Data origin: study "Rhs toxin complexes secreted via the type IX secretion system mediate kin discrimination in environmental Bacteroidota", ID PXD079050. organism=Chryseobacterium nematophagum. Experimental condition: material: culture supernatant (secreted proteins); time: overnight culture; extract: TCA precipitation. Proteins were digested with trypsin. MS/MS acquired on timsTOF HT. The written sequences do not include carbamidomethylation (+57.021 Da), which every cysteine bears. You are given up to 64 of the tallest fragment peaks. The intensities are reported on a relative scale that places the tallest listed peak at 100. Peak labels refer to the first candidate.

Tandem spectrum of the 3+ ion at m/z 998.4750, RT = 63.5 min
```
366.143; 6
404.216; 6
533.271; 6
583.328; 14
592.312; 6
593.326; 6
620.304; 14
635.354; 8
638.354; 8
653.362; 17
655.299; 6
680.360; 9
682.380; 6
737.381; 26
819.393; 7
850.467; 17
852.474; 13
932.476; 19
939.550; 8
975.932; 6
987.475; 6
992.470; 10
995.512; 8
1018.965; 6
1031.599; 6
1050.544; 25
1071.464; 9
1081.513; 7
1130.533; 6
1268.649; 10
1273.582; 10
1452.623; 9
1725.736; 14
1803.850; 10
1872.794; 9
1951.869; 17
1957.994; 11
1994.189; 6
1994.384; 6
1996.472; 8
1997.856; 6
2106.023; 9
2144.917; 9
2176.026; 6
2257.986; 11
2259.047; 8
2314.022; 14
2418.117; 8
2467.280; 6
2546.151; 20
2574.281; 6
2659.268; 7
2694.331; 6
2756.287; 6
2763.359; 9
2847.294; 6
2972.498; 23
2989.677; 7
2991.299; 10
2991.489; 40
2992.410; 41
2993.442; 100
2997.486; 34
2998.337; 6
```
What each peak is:
* 593.326 = y5
* 680.360 = y6
* 737.381 = y7
* 850.467 = y8
* 1050.544 = y10
* 1268.649 = y12
* 1452.623 = b14
* 1725.736 = b17
* 1872.794 = b18
* 2314.022 = b23
* 2847.294 = b28
* 1997.856 = b20-NH3
* 992.470 = parent-H2O(3+)
Candidate: MAADDEVFKTSDAASADFAAELGSIDFAK, 90%
Modifications: none | Elemental formula: C130H197N31O48S | Monoisotopic mass: 2992.3648 Da | Error: +12.8 ppm | Share of listed intensity explained: 20% | Bond coverage: 9 of 28 | Stretches of unproven order: M1-A14, S15-D17, A20-E21, I25-A28